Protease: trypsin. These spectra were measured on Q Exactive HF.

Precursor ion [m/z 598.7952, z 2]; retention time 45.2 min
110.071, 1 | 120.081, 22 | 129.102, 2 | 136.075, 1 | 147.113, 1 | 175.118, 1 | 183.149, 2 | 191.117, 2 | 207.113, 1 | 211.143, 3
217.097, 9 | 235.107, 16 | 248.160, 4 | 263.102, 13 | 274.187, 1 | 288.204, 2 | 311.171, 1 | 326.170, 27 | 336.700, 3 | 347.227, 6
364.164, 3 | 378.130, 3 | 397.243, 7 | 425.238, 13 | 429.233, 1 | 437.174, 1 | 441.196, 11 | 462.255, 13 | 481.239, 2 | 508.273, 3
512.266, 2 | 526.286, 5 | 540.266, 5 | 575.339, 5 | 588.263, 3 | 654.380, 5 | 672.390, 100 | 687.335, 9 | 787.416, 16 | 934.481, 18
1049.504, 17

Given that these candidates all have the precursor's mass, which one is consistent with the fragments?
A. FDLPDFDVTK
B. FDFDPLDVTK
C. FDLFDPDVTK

B, FDFDPLDVTK. Number of matched b and y ions: 8 for A, 11 for B and 7 for C.

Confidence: very high, 99%
Ion assignments: immonium F at 120.08 | y1-H2O at 129.10 | y1 at 147.11 | internal PL-CO at 183.15 | internal PL at 211.14 | a2 at 235.11 | y2 at 248.16 | b2 at 263.10 | internal DPL at 326.17 | y6^2+ at 336.70 | y3 at 347.23 | internal DFD at 378.13 | internal PLDV at 425.24 | internal LDVT at 429.23 | internal DPLD at 441.20 | y4 at 462.26 | internal PLDVT at 526.29 | y5 at 575.34 | y6-H2O at 654.38 | y6 at 672.39 | y7 at 787.42 | y8 at 934.48 | y9 at 1049.50